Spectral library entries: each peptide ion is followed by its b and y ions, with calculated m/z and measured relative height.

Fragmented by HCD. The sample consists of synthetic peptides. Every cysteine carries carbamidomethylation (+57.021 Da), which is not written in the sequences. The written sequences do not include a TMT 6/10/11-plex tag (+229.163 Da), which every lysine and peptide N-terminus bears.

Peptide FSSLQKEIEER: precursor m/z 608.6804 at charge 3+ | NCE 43
175.119 100 y1+
304.162 87 y2+
377.239 25 b1+
433.204 7 y3+
464.271 20 b2+
516.798 2 y6++
546.288 20 y4+
551.303 38 b3+
575.355 20 b6++
580.827 2 y7++
639.877 38 b7++
664.387 18 b4+
675.331 8 y5+
680.885 3 y9++
696.419 8 b8++
724.401 10 y10++
760.940 6 b9++
792.445 15 b5+
825.461 8 b10++
1032.589 2 y6+
1160.647 2 y7+

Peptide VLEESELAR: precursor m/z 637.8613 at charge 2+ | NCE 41
175.119 100 y1+
246.156 11 y2+
329.239 55 b1+
359.240 34 y3+
442.323 27 b2+
488.283 5 y4+
571.365 37 b3+
575.315 31 y5+
700.408 35 b4+
704.357 21 y6+
787.440 31 b5+
833.400 12 y7+
916.482 45 b6+
946.484 28 y8+
1029.567 7 b7+

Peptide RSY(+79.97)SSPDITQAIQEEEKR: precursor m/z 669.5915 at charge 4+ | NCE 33
175.119 7 y1+
193.639 3 b1++
237.155 1 b2++
266.692 16 y2++
331.213 7 y3++
358.670 6 b3++
395.735 11 y4++
402.186 7 b4++
445.702 24 b5++
460.256 3 y5++
494.229 2 b6++
524.285 9 y6++
525.296 3 y11+++
551.742 100 b7++
580.827 20 y7++
595.990 8 y13+++
608.284 23 b8++
616.346 35 y8++
680.375 40 y9++
722.837 7 b10++
730.899 53 y10++
758.356 10 b11++
787.441 33 y11++
844.954 8 y12++
890.397 9 b5+
893.481 15 y13++
1102.477 8 b7+
1215.561 3 b8+